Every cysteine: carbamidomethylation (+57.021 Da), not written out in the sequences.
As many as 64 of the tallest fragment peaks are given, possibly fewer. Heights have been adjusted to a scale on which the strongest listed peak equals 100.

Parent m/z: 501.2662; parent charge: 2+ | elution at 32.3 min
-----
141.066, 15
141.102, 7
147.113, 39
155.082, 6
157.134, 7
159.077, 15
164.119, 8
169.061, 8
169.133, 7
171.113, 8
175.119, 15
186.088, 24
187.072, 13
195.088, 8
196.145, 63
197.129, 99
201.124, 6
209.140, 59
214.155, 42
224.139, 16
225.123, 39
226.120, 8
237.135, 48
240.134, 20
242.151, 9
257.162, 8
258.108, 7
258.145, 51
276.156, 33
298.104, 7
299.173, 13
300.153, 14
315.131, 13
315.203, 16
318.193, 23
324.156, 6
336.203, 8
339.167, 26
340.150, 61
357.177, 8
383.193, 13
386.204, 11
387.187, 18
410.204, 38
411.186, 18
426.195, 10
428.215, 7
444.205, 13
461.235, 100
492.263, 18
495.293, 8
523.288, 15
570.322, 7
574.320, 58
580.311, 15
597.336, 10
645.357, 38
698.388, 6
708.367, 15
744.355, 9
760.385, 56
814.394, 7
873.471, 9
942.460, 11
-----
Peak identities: y1 147.113, y2 276.156, y4 461.235, y5 574.320, y6 645.357, y7 760.385, y8 873.471, b2 242.151, b3 357.177, b4 428.215, y2-H2O 258.145, y3-H2O 386.204, y3-NH3 387.187, y4-NH3 444.205, b2-H2O 224.139, b2-NH3 225.123, b3-H2O 339.167, b3-NH3 340.150, b4-H2O 410.204, b4-NH3 411.186, b5-H2O 523.288, b6-H2O 580.311, b7-H2O 708.367, a2 214.155, parent-H2O²⁺ 492.263, int(DA-CO) 159.077, int(LG) 171.113, int(GQ) 186.088, int(DA) 187.072, int(QE) 258.108, int(LGQ) 299.173, int(LDA) 300.153, int(GQE) 315.131
Call: QLDALGQEK
Certainty: almost certain, 99%
PTMs: none; Molecular formula: C42H72N12O16; Calculated monoisotopic mass: 1000.5189 Da; Mass error: -1.1 ppm; Intensity explained: 62%; Precursor neutral mass: 1000.518 Da; Order not shown by the fragments: G6-Q7

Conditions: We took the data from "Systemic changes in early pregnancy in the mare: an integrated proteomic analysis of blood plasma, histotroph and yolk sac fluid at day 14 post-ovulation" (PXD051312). Sample origin: Equus caballus. The proteins underwent trypsin digestion. The method of fragmentation was HCD.